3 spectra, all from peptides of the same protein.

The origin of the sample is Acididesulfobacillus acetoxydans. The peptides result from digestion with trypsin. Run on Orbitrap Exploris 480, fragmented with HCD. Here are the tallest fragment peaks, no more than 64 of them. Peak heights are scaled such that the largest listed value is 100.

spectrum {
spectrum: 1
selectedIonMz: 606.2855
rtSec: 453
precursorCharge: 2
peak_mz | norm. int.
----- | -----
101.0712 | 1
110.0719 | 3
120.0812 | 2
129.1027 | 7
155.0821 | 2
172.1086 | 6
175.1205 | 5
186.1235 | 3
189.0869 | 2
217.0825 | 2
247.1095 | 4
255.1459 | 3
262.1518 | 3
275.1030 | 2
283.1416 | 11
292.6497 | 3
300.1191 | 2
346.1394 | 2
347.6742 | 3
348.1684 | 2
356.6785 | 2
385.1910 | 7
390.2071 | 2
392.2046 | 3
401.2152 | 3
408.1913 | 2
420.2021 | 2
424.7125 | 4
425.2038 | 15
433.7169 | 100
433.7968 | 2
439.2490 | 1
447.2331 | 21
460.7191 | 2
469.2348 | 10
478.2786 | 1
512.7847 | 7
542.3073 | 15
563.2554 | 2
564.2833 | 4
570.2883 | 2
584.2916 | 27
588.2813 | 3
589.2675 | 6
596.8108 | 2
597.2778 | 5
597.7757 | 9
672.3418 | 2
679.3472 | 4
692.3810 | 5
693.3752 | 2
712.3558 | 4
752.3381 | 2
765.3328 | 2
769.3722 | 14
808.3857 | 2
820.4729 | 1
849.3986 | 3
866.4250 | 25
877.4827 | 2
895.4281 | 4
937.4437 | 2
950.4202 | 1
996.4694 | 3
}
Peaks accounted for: 101.0712 = Imm-Q | 110.0719 = Imm-H | 155.0821 = int. PG | 175.1205 = y1+ | 247.1095 = a2+ | 262.1518 = y2+ | 275.1030 = b2+ | 283.1416 = int. PGQ | 292.6497 = y5++ | 346.1394 = b3+ | 347.6742 = y6-H2O++ | 348.1684 = y6-NH3++ | 356.6785 = y6++ | 385.1910 = y7++ | 390.2071 = y3+ | 420.2021 = int. PGQH | 424.7125 = y8-H2O++ | 425.2038 = y8-NH3++ | 433.7169 = y8++ | 447.2331 = y4+ | 460.7191 = y9-NH3++ | 469.2348 = y9++ | 584.2916 = y5+ | 597.2778 = prec-H2O++ | 597.7757 = prec-NH3++ | 712.3558 = y6+ | 752.3381 = y7-NH3+ | 765.3328 = b7+ | 769.3722 = y7+ | 849.3986 = y8-NH3+ | 866.4250 = y8+ | 950.4202 = b9+
Likeliest peptide: [-17.0265]-QYAPGQHGQSR
Assignment confidence: confident, 99%

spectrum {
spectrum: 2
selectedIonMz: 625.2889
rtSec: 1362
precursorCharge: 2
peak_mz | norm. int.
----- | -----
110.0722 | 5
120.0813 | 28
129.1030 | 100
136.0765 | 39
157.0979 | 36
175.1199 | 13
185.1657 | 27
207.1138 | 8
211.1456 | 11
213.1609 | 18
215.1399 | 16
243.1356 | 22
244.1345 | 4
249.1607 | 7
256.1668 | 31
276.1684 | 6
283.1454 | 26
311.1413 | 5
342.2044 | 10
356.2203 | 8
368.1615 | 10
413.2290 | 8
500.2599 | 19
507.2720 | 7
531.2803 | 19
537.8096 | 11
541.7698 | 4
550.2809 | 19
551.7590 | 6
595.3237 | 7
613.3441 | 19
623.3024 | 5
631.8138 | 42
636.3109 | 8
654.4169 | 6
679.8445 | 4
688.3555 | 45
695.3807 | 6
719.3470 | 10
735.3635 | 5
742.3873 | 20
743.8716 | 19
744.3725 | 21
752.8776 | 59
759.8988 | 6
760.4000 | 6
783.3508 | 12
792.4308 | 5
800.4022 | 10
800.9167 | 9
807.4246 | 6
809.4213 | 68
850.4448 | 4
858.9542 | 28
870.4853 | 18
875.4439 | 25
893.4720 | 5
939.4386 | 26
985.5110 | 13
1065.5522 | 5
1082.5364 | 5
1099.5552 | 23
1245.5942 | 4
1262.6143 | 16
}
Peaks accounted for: 120.0813 = Imm-F | 136.0765 = Imm-Y | 175.1199 = y1+ | 283.1454 = a2+ | 311.1413 = b2+ | 368.1615 = b3+ | 507.2720 = y4+ | 551.7590 = y9++ | 636.3109 = y5+ | 719.3470 = y6-CH4SO+ | 783.3508 = y6+ | 875.4439 = y8-CH4SO+ | 939.4386 = y8+
Likeliest peptide: FYGVM[+15.9949]EGQFR
Assignment confidence: confident, 99%
Likely co-fragmented peptide: GVVLELYNDKELSHTR/3 at m/z 625.00, with 157.0979 = b2+ | 256.1668 = b3+ | 276.1684 = y2+ | 413.2290 = y3+ | 500.2599 = y4+ | 613.3441 = y5+ | 742.3873 = y6+ | 870.4853 = y7+ | 985.5110 = y8+ | 1099.5552 = y9+ | 1262.6143 = y10+

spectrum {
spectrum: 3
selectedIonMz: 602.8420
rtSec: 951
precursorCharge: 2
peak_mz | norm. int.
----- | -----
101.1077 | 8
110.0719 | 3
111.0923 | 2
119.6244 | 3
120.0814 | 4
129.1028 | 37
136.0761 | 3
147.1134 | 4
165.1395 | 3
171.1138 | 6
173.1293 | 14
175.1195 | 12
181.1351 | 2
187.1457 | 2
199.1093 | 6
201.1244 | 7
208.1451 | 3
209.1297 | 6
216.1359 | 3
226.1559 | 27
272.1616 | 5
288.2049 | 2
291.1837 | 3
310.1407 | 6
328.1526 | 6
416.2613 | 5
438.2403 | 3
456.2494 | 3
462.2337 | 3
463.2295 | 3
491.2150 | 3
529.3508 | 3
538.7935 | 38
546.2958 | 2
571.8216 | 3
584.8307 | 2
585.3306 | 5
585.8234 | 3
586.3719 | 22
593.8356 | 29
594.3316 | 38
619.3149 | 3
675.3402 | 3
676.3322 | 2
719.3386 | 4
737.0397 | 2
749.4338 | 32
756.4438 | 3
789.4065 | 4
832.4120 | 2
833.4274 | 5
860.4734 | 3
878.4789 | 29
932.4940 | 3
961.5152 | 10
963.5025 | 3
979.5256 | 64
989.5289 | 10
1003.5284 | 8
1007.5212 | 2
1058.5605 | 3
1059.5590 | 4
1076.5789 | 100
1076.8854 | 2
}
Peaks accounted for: 101.1077 = a1+ | 136.0761 = Imm-Y | 171.1138 = int. GI | 175.1195 = y1+ | 199.1093 = int. PT | 208.1451 = b2-H2O+ | 209.1297 = b2-NH3+ | 226.1559 = b2+ | 288.2049 = y2+ | 310.1407 = int. PTE-H2O | 328.1526 = int. PTE | 416.2613 = y3+ | 438.2403 = b4-H2O+ | 456.2494 = b4+ | 462.2337 = int. YGIQ | 491.2150 = int. PTEY | 529.3508 = y4+ | 538.7935 = y9++ | 586.3719 = y5+ | 593.8356 = prec-H2O++ | 594.3316 = prec-NH3++ | 619.3149 = b5+ | 676.3322 = b6+ | 749.4338 = y6+ | 860.4734 = y7-H2O+ | 878.4789 = y7+ | 961.5152 = y8-H2O+ | 979.5256 = y8+ | 1058.5605 = y9-H2O+ | 1059.5590 = y9-NH3+ | 1076.5789 = y9+
Likeliest peptide: KPTEYGIQLR
Assignment confidence: confident, 99%

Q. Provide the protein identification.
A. Small ribosomal subunit protein uS4 (rpsD, A0A8S0XVB0).

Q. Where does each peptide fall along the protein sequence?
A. QYAPGQHGQSR (37-47), KPTEYGIQLR (50-59), FYGVMEGQFR (67-76).

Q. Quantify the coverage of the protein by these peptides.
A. 31/209 residues (15%).